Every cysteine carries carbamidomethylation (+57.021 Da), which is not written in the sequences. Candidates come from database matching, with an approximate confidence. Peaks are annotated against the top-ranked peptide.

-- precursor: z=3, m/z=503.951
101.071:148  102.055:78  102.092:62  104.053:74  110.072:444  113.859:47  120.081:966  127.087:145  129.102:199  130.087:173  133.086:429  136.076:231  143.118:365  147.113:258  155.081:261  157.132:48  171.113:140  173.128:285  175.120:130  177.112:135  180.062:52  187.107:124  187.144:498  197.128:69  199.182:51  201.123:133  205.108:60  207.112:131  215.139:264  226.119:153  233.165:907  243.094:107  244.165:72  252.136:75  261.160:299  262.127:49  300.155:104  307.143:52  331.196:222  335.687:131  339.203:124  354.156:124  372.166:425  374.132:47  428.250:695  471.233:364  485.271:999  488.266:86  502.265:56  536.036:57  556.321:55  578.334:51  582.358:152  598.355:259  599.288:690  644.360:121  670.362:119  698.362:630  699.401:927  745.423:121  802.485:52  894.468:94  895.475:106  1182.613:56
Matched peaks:
147.11  y1+
331.20  y3+
428.25  y4+
485.27  y5+
598.36  y6+
699.40  y7+
372.17  b3+
471.23  b4+
599.29  b5+
698.36  b6+
129.10  y1-H2O+
130.09  y1-NH3+
354.16  b3-H2O+
895.48  b8-NH3+
207.11  a2+
670.36  a6+
127.09  GP-CO internal
143.12  LG-CO internal
155.08  GP internal
171.11  LG internal
187.14  IT-CO internal
197.13  IT-H2O internal
215.14  IT internal
252.14  GPP internal
101.07  immonium Q
110.07  immonium H
120.08  immonium F
Interpretation: SFHVQVITLGPPSK
Match probability: 99%
Modifications: none | Elemental formula: C70H112N18O19 | Intensity explained: 67% | Cleavages seen: 10 of 13 | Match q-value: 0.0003 | Protein match: Titin isoform X1 (ttn.1, A0AC58GHJ4)

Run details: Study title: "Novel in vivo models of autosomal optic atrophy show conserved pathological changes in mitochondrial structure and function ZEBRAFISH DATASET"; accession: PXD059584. Organism: Danio rerio. Enzyme: trypsin. Instrument: Q Exactive. Note that fragments of known charge are reported as if singly charged.